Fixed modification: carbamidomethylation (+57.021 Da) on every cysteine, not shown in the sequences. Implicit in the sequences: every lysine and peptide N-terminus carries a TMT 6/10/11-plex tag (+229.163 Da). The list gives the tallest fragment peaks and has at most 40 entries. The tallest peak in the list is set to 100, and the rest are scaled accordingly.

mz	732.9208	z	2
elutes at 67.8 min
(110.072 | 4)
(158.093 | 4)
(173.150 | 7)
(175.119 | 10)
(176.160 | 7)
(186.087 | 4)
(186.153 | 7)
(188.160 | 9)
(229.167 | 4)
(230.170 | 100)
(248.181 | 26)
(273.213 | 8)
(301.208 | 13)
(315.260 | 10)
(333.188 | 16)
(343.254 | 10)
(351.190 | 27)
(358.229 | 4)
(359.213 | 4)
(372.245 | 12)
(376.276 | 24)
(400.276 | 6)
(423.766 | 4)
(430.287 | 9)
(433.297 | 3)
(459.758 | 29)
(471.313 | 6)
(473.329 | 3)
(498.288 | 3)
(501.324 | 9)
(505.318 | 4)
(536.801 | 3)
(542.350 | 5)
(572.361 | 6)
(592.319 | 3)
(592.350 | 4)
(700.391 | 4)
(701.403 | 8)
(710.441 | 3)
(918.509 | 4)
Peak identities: 230.170 = whole tag | 376.276 = y1 | 343.254 = b1 | 315.260 = a1 | 430.287 = b2 | 501.324 = b3 | 701.403 = b5 | 572.361 = b4 | 592.350 = y3 | 505.318 = y2 | 473.329 = a3
Match: LSAAEATSEK, probability 0.99
Modifications: only the fixed ones; Share of listed intensity explained: 44%; Bonds covered: 8 of 9; Measured neutral mass: 1463.827 Da

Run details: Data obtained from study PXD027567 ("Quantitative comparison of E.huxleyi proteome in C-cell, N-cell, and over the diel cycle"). Sample species: Emiliania huxleyi. Proteins were digested with trypsin. These are HCD spectra acquired on Q Exactive HF.